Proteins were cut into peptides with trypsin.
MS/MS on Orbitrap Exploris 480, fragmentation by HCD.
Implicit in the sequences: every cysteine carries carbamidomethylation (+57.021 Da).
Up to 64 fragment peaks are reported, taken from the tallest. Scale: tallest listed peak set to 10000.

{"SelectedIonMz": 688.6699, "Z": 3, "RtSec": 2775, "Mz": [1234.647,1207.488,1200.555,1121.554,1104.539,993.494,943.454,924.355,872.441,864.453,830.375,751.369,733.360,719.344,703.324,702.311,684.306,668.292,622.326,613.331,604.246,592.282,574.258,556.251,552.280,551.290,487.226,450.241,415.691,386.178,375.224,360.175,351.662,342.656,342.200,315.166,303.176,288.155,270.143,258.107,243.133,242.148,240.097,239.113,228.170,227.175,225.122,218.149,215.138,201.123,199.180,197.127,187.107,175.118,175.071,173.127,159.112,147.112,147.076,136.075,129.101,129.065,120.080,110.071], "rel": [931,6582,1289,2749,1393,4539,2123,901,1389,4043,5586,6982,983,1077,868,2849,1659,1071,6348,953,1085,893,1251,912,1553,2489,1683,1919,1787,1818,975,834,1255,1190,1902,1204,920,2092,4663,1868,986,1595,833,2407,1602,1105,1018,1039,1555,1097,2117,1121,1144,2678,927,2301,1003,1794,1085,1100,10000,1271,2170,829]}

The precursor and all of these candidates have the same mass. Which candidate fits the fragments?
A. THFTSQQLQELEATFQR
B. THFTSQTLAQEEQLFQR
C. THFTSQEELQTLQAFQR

A fits best. Matched b and y fragment ions: 19 for A, 9 for B and 9 for C.

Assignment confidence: 99%
Assigned peaks: immonium H = 110.071; immonium F = 120.080; y_1 = 175.118; internal-EL-CO = 215.138; internal-EL-H2O = 225.122; b_2 = 239.113; internal-QE-H2O = 240.097; internal-QL = 242.148; internal-EL = 243.133; internal-QE = 258.107; y_2 = 303.176; b_6-H2O²⁺ = 342.656; b_6²⁺ = 351.662; b_3 = 386.178; b_7²⁺ = 415.691; y_3 = 450.241; b_4 = 487.226; y_4 = 551.290; y_9-H2O²⁺ = 552.280; b_5-H2O = 556.251; b_5 = 574.258; y_5 = 622.326; b_6-H2O = 684.306; b_6 = 702.311; y_6-H2O = 733.360; y_6 = 751.369; b_7 = 830.375; y_7 = 864.453; b_8 = 943.454; y_8 = 993.494; y_9 = 1121.554; b_10 = 1200.555